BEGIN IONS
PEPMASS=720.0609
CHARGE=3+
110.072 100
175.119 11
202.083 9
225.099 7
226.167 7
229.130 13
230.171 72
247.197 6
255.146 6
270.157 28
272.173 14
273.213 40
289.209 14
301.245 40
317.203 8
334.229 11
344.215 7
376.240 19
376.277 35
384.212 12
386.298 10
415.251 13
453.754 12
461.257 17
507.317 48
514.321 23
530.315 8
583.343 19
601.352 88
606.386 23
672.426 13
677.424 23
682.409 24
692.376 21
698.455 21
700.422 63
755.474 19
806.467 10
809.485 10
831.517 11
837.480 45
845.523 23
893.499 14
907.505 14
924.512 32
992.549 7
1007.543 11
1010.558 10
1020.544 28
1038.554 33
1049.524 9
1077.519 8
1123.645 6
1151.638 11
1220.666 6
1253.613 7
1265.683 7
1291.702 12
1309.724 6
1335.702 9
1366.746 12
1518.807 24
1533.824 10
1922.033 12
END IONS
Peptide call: [TMT6plex]-NAVSVHSNLNSEAVMK[TMT6plex]
Posterior probability: 0.99
Chemical formula: C86[13C]8H158N24[15N]2O29S
Mass error: -0.4 ppm
Cleavages seen: 15 of 15
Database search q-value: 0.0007
Protein: Deoxynucleotidyltransferase terminal-interacting protein 2 (DNTTIP2, Q5QJE6)
Residues: 346-361
Taxon: Homo sapiens
Peaks accounted for: 110.072 -> H immonium | 202.083 -> int SN | 225.099 -> int HS | 230.171 -> whole tag | 344.215 -> b1 | 376.277 -> y1 | 415.251 -> b2 | 453.754 -> b7-H2O 2+ | 507.317 -> y2 | 514.321 -> b3 | 583.343 -> b4-H2O | 601.352 -> b4 | 606.386 -> y3 | 672.426 -> a5 | 677.424 -> y4 | 682.409 -> b5-H2O | 700.422 -> b5 | 806.467 -> y5 | 809.485 -> a6 | 837.480 -> b6 | 893.499 -> y6 | 924.512 -> b7 | 1007.543 -> y7 | 1010.558 -> a8 | 1020.544 -> b8-H2O | 1038.554 -> b8 | 1123.645 -> a9 | 1151.638 -> b9 | 1265.683 -> b10

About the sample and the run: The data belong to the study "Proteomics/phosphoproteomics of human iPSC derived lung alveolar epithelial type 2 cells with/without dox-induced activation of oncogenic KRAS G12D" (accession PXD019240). Source species: Homo sapiens. Experimental condition: strain: iPSC line with NKX2-1 GFP and SFTPC tdTomato reporters; material: iPSC-derived alveolar epithelial type 2 cells; genotype: doxycycline-inducible KRAS G12D in AAVS1; extract: whole proteome; tmt mix: doxycycline vs vehicle. The protease used was trypsin. These spectra were measured on Q Exactive HF-X. Fragment peaks have been charge-reduced to 1+ wherever their charge could be determined.